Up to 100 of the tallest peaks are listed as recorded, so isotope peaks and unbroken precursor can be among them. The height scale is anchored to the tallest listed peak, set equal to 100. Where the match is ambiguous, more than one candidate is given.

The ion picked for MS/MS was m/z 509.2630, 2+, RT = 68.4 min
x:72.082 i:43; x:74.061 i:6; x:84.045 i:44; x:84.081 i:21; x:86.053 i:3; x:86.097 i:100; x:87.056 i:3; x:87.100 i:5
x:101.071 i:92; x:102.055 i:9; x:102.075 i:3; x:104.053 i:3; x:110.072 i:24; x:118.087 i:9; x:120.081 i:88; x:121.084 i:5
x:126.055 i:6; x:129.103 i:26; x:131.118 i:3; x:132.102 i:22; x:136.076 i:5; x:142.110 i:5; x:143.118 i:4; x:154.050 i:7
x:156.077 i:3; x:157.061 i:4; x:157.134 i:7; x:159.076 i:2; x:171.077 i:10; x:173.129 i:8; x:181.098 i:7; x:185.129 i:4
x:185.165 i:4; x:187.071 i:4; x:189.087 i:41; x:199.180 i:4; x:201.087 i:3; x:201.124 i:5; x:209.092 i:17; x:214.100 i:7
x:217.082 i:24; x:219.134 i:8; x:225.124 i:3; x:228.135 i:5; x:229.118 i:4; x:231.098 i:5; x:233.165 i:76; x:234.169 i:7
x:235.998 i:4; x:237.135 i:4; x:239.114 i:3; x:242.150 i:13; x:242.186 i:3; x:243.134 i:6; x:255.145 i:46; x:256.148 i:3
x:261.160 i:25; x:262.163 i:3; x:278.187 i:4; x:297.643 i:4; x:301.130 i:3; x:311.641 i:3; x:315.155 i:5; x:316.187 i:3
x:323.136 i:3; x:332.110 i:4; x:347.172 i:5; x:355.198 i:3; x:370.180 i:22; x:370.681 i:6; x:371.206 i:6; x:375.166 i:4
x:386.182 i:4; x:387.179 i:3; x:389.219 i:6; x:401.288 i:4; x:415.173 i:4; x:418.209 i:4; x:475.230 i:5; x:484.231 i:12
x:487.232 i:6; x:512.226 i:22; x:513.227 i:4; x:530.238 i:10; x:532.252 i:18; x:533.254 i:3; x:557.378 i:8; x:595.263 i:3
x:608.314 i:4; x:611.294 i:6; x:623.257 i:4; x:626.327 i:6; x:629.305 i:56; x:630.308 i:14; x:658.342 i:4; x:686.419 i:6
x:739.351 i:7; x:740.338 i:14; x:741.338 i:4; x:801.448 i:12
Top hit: FLQPGGYHV
Reliability: 99%
Modifications: none | Formula: C49H68N12O12 | Error: +3.4 ppm | Share of listed intensity explained: 62% | Bond coverage: 7 of 8 | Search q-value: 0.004 | Protein's organism: Homo sapiens | Order not fixed by the main ion series: F1-L2
Interpreted peaks: immonium V 72.082; immonium Q-NH3 84.045; immonium L/I 86.097; immonium L/I iso1 87.100; immonium Q 101.071; immonium Q iso1 102.075; immonium H 110.072; y1 118.087; immonium F 120.081; immonium F iso1 121.084; immonium Y 136.076; a2 233.165; a2 iso1 234.169; y2-H2O 237.135; internal-LQ 242.150; y2 255.145; y2 iso1 256.148; b2 261.160; b2 iso1 262.163; internal-YH 301.130; y6^2+ 315.155; b3-H2O 371.206; internal-PGGY 375.166; b3 389.219; internal-GGYH 415.173; y3 418.209; y4 475.230; internal-PGGYH 512.226; internal-PGGYH iso1 513.227; y5 532.252; y5 iso1 533.254; y6 629.305; y6 iso1 630.308; y7-NH3 740.338; y7-NH3 iso1 741.338

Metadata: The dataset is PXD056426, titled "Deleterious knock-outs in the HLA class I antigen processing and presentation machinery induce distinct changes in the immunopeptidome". Organism(s): Homo sapiens. Experimental condition: strain: HAP1; material: cultured cells; extract: HLA class I immunopeptides (W6/32 immunoprecipitation). Protease digestion: not performed. Spectra from Q Exactive HF, fragmentation method HCD.